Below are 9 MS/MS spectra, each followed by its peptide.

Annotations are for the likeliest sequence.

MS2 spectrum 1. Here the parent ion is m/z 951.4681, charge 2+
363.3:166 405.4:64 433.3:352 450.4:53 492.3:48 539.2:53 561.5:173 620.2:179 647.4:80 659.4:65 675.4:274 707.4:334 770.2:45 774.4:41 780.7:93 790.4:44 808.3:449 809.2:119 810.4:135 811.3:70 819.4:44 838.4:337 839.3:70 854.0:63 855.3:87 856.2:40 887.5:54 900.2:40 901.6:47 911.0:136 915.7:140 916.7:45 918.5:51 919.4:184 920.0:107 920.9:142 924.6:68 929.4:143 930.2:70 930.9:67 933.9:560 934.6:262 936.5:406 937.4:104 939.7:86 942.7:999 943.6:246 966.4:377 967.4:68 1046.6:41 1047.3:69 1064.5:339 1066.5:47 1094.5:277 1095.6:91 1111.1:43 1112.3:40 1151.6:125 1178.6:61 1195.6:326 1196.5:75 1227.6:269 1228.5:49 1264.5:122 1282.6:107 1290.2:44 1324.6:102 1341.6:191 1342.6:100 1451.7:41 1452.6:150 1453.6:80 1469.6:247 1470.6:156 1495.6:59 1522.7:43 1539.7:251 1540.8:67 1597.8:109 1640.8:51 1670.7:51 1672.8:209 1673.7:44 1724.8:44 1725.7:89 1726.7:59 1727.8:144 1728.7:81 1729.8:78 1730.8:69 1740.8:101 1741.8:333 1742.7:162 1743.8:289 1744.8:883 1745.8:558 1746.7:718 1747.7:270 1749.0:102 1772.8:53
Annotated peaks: 363.3 is y3 +TSR | 492.3 is y4 +E | 620.2 is y5 +Q | 707.4 is y6 +S | 808.3 is y7 +T | 936.5 is y8 +Q | 1064.5 is y9 +Q | 1227.6 is y10 +Y | 1341.6 is y11 +N | 1469.6 is y12 +Q | 433.3 is b1 +[TMTpro]-Q | 561.5 is b2 +Q | 675.4 is b3 +N | 838.4 is b4 +Y | 966.4 is b5 +Q | 1094.5 is b6 +Q | 1195.6 is b7 +T | 1282.6 is b8 +S | 1539.7 is b10 +QE | 1640.8 is b11 +T | 1727.8 is b12 +S | 790.4 is y7-H2O | 918.5 is y8-H2O | 919.4 is y8-NH3 | 1046.6 is y9-H2O | 1324.6 is y11-NH3 | 1451.7 is y12-H2O | 1452.6 is y12-NH3 | 1178.6 is b7-NH3 | 1264.5 is b8-H2O | 1522.7 is b10-NH3 | 647.4 is a3 | 810.4 is a4 | 1066.5 is a6 | 942.7 is prec-H2O²⁺ | 809.2 is y7 13C | 839.3 is b4 13C | 937.4 is y8 13C | 967.4 is b5 13C | 1095.6 is b6 13C | 1196.5 is b7 13C | 1228.5 is y10 13C | 1342.6 is y11 13C | 1453.6 is y12-NH3 13C | 1470.6 is y12 13C | 1540.8 is b10 13C | 1728.7 is b12 13C
Putative peptide: [TMTpro]-QQNYQQTSQETSR [99%]
Modifications: a TMTpro tag on the N-terminus
Intensity explained: 53%
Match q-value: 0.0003
From protein: Retinoic acid-induced protein 1 (RAI1, Q7Z5J4)
Observed mass: 1900.922 Da

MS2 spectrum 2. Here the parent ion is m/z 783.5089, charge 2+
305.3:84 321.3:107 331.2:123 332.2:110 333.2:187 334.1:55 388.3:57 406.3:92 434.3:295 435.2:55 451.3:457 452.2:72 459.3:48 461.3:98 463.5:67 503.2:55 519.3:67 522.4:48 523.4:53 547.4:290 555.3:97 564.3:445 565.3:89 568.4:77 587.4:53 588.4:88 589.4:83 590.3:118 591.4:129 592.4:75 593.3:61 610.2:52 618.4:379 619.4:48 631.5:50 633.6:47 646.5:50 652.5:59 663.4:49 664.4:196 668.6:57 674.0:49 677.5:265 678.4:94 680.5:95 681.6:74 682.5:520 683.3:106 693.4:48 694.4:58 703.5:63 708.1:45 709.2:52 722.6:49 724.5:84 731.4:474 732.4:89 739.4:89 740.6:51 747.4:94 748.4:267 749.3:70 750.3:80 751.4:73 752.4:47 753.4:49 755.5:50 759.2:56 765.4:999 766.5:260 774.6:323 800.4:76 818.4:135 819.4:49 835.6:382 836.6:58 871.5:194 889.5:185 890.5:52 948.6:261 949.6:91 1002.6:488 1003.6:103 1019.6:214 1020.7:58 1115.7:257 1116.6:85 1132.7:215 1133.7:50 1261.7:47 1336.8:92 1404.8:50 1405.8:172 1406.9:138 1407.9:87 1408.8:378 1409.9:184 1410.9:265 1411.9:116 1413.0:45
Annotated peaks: 451.3 is y1 +K[TMTpro] | 564.3 is y2 +L | 677.5 is y3 +L | 748.4 is y4 +A | 835.6 is y5 +S | 948.6 is y6 +L | 1019.6 is y7 +A | 1132.7 is y8 +L | 434.3 is b1 +[TMTpro]-E | 547.4 is b2 +L | 618.4 is b3 +A | 731.4 is b4 +L | 818.4 is b5 +S | 889.5 is b6 +A | 1002.6 is b7 +L | 1115.7 is b8 +L | 800.4 is b5-H2O | 871.5 is b6-H2O | 406.3 is a1 | 519.3 is a2 | 590.3 is a3 | 774.6 is prec-H2O²⁺ | 435.2 is b1 13C | 452.2 is y1 13C | 565.3 is y2 13C | 619.4 is b3 13C | 678.4 is y3 13C | 732.4 is b4 13C | 749.3 is y4 13C | 819.4 is b5 13C | 836.6 is y5 13C | 890.5 is b6 13C | 949.6 is y6 13C | 1003.6 is b7 13C | 1020.7 is y7 13C | 1116.6 is b8 13C | 1133.7 is y8 13C
Putative peptide: [TMTpro]-ELALSALLK[TMTpro] [99%]
Modifications: a TMTpro tag on the N-terminus and a TMTpro tag on K9
Intensity explained: 50%
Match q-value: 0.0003
From protein: Nucleolar complex protein 4 homolog (NOC4L, Q9BVI4)
Observed mass: 1565.003 Da

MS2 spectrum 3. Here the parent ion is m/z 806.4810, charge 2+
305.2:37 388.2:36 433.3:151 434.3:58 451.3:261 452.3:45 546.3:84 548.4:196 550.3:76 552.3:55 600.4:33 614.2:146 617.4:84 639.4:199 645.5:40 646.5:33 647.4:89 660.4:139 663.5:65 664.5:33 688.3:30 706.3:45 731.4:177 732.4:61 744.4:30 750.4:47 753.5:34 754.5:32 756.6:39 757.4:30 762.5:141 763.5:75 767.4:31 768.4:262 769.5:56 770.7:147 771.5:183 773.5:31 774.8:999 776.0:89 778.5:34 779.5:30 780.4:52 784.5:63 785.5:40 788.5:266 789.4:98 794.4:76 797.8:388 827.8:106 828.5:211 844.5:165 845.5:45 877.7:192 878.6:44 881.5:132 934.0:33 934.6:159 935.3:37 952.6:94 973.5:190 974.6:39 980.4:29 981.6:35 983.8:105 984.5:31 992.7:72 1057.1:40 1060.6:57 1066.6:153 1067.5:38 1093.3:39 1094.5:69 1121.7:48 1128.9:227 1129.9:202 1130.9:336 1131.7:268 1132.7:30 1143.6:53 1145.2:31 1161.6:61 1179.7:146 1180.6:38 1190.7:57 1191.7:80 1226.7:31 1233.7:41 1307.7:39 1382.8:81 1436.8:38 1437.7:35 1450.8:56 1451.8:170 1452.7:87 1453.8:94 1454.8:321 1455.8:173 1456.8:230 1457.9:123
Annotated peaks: 451.3 is y1 +K[TMTpro] | 552.3 is y2 +T | 639.4 is y3 +S | 768.4 is y4 +E | 881.5 is y5 +I | 952.6 is y6 +A | 1066.6 is y7 +N | 1179.7 is y8 +L | 433.3 is b1 +[TMTpro]-Q | 546.3 is b2 +L | 660.4 is b3 +N | 731.4 is b4 +A | 844.5 is b5 +I | 973.5 is b6 +E | 1060.6 is b7 +S | 750.4 is y4-H2O | 934.6 is y6-H2O | 1143.6 is b8-H2O | 797.8 is prec-H2O²⁺ | 452.3 is y1 13C | 732.4 is b4 13C | 769.5 is y4 13C | 845.5 is b5 13C | 974.6 is b6 13C | 1067.5 is y7 13C | 1180.6 is y8 13C
Putative peptide: [TMTpro]-QLNAIESTK[TMTpro] [99%]
Modifications: a TMTpro tag on the N-terminus and a TMTpro tag on K9
Intensity explained: 30%
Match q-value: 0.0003
From protein: PHD finger protein 3 (PHF3, Q92576)
Observed mass: 1610.947 Da

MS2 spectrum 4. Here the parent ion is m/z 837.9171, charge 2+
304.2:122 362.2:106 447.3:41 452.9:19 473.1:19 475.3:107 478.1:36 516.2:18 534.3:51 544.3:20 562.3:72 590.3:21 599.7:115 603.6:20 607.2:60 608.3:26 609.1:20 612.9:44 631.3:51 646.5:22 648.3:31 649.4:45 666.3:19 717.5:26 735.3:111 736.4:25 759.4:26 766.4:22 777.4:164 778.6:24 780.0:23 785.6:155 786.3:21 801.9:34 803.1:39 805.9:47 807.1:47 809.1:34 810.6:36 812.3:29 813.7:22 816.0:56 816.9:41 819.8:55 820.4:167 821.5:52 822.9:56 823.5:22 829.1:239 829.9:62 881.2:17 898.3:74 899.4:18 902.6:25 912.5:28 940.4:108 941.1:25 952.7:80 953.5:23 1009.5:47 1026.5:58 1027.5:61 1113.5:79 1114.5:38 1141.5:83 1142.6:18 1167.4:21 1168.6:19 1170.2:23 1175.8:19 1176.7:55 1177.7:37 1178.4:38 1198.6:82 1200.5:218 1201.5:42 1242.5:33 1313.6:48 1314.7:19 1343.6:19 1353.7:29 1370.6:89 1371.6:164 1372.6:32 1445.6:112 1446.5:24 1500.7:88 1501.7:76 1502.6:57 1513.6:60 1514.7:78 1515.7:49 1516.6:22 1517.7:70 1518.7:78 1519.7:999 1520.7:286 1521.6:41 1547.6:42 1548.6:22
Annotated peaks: 304.2 is y2 +ER | 648.3 is y5 +NTE | 735.3 is y6 +S | 898.3 is y7 +Y | 1026.5 is y8 +Q | 1113.5 is y9 +S | 1200.5 is y10 +S | 1313.6 is y11 +I | 362.2 is b1 +[TMTpro]-G | 475.3 is b2 +I | 562.3 is b3 +S | 649.4 is b4 +S | 777.4 is b5 +Q | 940.4 is b6 +Y | 1027.5 is b7 +S | 1141.5 is b8 +N | 1371.6 is b10 +TE | 1500.7 is b11 +E | 544.3 is b3-H2O | 759.4 is b5-H2O | 1353.7 is b10-H2O | 447.3 is a2 | 912.5 is a6 | 829.1 is prec-H2O²⁺ | 736.4 is y6 13C | 778.6 is b5 13C | 899.4 is y7 13C | 1114.5 is y9 13C | 1142.6 is b8 13C | 1201.5 is y10 13C | 1314.7 is y11 13C | 1372.6 is b10 13C | 1501.7 is b11 13C
Putative peptide: [TMTpro]-GISSQYSNTEER [99%]
Modifications: a TMTpro tag on the N-terminus
Intensity explained: 37%
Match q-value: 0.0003
From protein: Semenogelin-1 (SEMG1, P04279)
Observed mass: 1673.820 Da

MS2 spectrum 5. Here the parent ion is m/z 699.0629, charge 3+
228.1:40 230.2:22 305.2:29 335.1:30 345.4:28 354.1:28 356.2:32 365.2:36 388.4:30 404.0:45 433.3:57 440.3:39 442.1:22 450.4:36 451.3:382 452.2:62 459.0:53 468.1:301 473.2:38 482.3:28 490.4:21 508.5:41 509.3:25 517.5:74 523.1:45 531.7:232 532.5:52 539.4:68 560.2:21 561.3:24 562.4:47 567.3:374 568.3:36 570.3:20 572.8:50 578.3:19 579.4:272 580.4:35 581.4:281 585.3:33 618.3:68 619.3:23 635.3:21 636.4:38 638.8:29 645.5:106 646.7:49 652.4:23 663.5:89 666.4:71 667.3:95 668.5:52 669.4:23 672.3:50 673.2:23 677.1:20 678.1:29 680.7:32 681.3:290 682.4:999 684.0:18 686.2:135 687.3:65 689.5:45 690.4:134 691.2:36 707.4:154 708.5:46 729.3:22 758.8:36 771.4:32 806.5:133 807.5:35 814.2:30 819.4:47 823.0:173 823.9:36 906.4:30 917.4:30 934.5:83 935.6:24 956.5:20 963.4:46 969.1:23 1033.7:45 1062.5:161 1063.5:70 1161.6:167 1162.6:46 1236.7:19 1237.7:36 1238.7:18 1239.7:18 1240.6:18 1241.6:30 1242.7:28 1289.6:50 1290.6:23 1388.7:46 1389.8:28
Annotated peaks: 451.3 is y1 +K[TMTpro] | 579.4 is y2 +Q | 707.4 is y3 +Q | 806.5 is y4 +V | 934.5 is y5 +Q | 468.1 is y5²⁺ | 1033.7 is y6 +V | 567.3 is y7²⁺ +V | 638.8 is y9²⁺ +SG | 490.4 is b2 +[TMTpro]-QG | 618.3 is b3 +Q | 819.4 is b5 +SN | 906.4 is b6 +S | 963.4 is b7 +G | 1062.5 is b8 +V | 531.7 is b8²⁺ | 1161.6 is b9 +V | 581.4 is b9²⁺ | 1289.6 is b10 +Q | 645.5 is b10²⁺ | 1388.7 is b11 +V | 561.3 is y2-H2O | 690.4 is y3-NH3 | 823.0 is b13²⁺ or y13-H2O²⁺ | 452.2 is y1 13C | 580.4 is y2 13C | 619.3 is b3 13C | 691.2 is y3-NH3 13C | 708.5 is y3 13C | 807.5 is y4 13C | 935.6 is y5 13C | 1063.5 is b8 13C | 1162.6 is b9 13C | 1290.6 is b10 13C | 1389.8 is b11 13C
Putative peptide: [TMTpro]-QGQSNSGVVQVQQK[TMTpro] [99%]
Modifications: a TMTpro tag on the N-terminus and a TMTpro tag on K14
Intensity explained: 51%
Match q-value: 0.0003
From protein: Nucleosome-remodeling factor subunit BPTF (BPTF, Q12830)
Observed mass: 2094.167 Da

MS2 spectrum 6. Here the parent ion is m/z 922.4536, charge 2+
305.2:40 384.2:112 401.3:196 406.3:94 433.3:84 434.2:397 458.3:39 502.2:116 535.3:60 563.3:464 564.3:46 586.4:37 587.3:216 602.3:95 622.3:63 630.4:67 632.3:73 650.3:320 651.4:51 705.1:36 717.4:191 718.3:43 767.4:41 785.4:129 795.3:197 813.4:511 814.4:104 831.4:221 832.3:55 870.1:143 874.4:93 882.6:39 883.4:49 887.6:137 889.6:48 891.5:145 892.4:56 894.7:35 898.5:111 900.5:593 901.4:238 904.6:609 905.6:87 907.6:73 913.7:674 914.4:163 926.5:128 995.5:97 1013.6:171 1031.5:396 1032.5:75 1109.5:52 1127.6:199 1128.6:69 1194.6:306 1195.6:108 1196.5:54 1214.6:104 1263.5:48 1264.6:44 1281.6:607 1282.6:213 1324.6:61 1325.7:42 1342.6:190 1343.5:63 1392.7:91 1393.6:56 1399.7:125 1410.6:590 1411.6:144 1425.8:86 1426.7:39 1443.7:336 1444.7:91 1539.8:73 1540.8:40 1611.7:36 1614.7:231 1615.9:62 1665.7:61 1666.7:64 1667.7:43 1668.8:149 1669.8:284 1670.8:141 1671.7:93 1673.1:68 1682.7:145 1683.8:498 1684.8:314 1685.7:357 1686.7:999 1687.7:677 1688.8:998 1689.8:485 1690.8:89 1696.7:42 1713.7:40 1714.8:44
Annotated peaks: 401.3 is y3 +PER | 502.2 is y4 +T | 630.4 is y5 +Q | 717.4 is y6 +S | 831.4 is y7 +N | 1031.5 is y9 +LS | 1194.6 is y10 +Y | 1281.6 is y11 +S | 1410.6 is y12 +E | 434.2 is b1 +[TMTpro]-E | 563.3 is b2 +E | 650.3 is b3 +S | 813.4 is b4 +Y | 926.5 is b5 +L | 1013.6 is b6 +S | 1127.6 is b7 +N | 1214.6 is b8 +S | 1342.6 is b9 +Q | 1443.7 is b10 +T | 1540.8 is b11 +P | 1669.8 is b12 +E | 384.2 is y3-NH3 | 1263.5 is y11-H2O | 1392.7 is y12-H2O | 632.3 is b3-H2O | 795.3 is b4-H2O | 995.5 is b6-H2O | 1109.5 is b7-H2O | 1324.6 is b9-H2O | 1425.8 is b10-H2O | 406.3 is a1 | 535.3 is a2 | 622.3 is a3 | 785.4 is a4 | 898.5 is a5 | 913.7 is prec-H2O²⁺ | 564.3 is b2 13C | 651.4 is b3 13C | 718.3 is y6 13C | 832.3 is y7 13C | 1032.5 is y9 13C | 1128.6 is b7 13C | 1195.6 is y10 13C | 1282.6 is y11 13C | 1343.5 is b9 13C | 1411.6 is y12 13C | 1444.7 is b10 13C | 1670.8 is b12 13C
Putative peptide: [TMTpro]-EESYLSNSQTPER [99%]
Modifications: a TMTpro tag on the N-terminus
Intensity explained: 49%
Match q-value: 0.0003
From protein: HAUS augmin-like complex subunit 6 (HAUS6, Q7Z4H7)
Observed mass: 1842.893 Da

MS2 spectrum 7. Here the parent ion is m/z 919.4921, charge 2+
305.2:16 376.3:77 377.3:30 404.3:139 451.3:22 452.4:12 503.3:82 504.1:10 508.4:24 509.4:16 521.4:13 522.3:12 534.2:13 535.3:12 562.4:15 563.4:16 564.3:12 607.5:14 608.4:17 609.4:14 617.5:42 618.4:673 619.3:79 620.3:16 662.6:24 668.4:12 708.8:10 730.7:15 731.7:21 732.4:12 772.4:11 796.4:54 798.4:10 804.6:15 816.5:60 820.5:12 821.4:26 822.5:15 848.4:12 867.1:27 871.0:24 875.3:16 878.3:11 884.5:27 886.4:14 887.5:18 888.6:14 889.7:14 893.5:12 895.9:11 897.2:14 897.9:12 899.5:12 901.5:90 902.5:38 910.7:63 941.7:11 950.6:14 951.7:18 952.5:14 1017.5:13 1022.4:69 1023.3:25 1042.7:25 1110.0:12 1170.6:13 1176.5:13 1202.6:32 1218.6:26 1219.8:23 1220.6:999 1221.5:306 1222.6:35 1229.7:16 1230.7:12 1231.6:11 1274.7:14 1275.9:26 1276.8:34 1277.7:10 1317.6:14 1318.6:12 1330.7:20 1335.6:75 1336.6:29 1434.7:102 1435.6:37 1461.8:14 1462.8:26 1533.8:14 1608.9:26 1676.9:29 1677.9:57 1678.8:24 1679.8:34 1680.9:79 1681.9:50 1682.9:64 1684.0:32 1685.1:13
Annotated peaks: 796.4 is y6 | 1022.4 is y8 +PE | 1220.6 is y10 +PT | 1335.6 is y11 +D | 1434.7 is y12 +V | 404.3 is b1 +[TMTpro]-V | 618.4 is b3 +VD | 816.5 is b5 +PT | 1042.7 is b7 +PE | 1202.6 is y10-H2O | 503.3 is b2 or y4-H2O | 910.7 is prec-H2O²⁺ | 619.3 is b3 13C | 1023.3 is y8 13C | 1221.5 is y10 13C | 1336.6 is y11 13C | 1435.6 is y12 13C
Putative peptide: [TMTpro]-VVDPTPEQFQAFR [99%]
Modifications: a TMTpro tag on the N-terminus
Intensity explained: 62%
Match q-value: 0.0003
From protein: RAF proto-oncogene serine/threonine-protein kinase (RAF1, P04049)
Observed mass: 1836.970 Da

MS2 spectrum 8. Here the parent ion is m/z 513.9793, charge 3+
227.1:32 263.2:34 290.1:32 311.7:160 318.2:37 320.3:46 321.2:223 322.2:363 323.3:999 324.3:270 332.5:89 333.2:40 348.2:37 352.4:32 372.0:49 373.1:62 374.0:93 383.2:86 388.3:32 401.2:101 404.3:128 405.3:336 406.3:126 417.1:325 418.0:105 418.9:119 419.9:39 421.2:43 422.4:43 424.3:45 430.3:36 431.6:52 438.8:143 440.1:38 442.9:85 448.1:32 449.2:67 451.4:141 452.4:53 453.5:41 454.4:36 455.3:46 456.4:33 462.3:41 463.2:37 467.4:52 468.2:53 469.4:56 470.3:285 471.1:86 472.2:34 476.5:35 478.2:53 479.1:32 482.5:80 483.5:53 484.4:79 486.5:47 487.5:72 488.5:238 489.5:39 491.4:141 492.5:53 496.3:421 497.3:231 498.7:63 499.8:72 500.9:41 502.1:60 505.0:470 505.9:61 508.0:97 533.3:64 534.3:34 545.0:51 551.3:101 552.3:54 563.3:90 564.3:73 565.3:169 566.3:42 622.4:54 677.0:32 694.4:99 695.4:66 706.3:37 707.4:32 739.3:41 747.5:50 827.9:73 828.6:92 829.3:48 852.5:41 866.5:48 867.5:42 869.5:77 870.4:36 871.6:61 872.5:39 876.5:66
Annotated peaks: 451.4 is y1 +K[TMTpro] | 565.3 is y2 +N | 747.5 is b4 | 876.5 is b5 +E | 438.8 is b5²⁺ | 488.5 is b6²⁺ +V | 508.0 is prec-H2O³⁺ | 452.4 is y1 13C | 566.3 is y2 13C
Putative peptide: [TMTpro]-SELLEVNK[TMTpro] [90%]
Modifications: a TMTpro tag on the N-terminus and a TMTpro tag on K8
Intensity explained: 10%
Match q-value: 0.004
From protein: TNFAIP3-interacting protein 1 (TNIP1, Q15025)
Observed mass: 1538.916 Da

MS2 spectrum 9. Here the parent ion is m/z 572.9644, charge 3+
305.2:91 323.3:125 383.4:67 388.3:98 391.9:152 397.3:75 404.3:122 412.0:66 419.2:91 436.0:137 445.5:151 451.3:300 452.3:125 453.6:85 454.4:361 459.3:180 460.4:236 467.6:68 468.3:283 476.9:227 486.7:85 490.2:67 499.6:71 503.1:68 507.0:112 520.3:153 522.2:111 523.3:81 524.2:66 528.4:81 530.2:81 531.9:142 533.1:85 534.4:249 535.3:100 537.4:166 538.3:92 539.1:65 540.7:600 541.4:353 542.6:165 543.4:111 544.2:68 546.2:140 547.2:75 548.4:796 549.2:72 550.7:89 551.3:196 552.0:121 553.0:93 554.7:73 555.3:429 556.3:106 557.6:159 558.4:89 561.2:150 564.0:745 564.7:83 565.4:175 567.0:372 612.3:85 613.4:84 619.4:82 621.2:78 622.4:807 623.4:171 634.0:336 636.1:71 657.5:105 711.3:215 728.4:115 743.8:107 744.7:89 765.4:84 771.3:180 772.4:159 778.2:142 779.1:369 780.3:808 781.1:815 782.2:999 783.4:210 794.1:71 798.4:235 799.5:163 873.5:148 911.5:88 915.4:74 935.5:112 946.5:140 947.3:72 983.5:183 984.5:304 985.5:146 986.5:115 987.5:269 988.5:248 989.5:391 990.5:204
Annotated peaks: 451.3 is y1 +K[TMTpro] | 565.4 is y2 +N | 622.4 is y3 +G | 391.9 is y4²⁺ +C[Carbamidomethyl] | 460.4 is y5²⁺ +H | 657.5 is y8²⁺ +FC[Carbamidomethyl]S | 404.3 is b1 +[TMTpro]-V | 551.3 is b2 +F | 711.3 is b3 +C[Carbamidomethyl] | 798.4 is b4 +S | 935.5 is b5 +H | 468.3 is b5²⁺ | 548.4 is b6²⁺ +C[Carbamidomethyl] | 634.0 is b8²⁺ +GN | 567.0 is prec-H2O³⁺ | 452.3 is y1 13C | 623.4 is y3 13C
Putative peptide: [TMTpro]-VFC[Carbamidomethyl]SHC[Carbamidomethyl]GNK[TMTpro] [99%]
Modifications: a TMTpro tag on the N-terminus, carbamidomethylation on C3, carbamidomethylation on C6 and a TMTpro tag on K9
Intensity explained: 25%
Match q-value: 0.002
From protein: RNA-binding protein NOB1 (NOB1, Q9ULX3)
Observed mass: 1715.871 Da

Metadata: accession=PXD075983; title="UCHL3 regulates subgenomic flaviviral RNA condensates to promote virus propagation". The sample was obtained from Homo sapiens. Sample conditions: strain: HEK293; material: streptavidin pulldown of cell lysate; extract: biotinylated proteins (BASU proximity labelling, streptavidin enrichment); mixed conditions: ZIKV sfRNA-BoxB or control RNA motif, Zika virus or mock infection. Protease used: trypsin. The peptide ions were fragmented by CID; the mass spectrometer was Q Exactive HF. Fragments were measured at unit resolution, so match them within 0.5 m/z.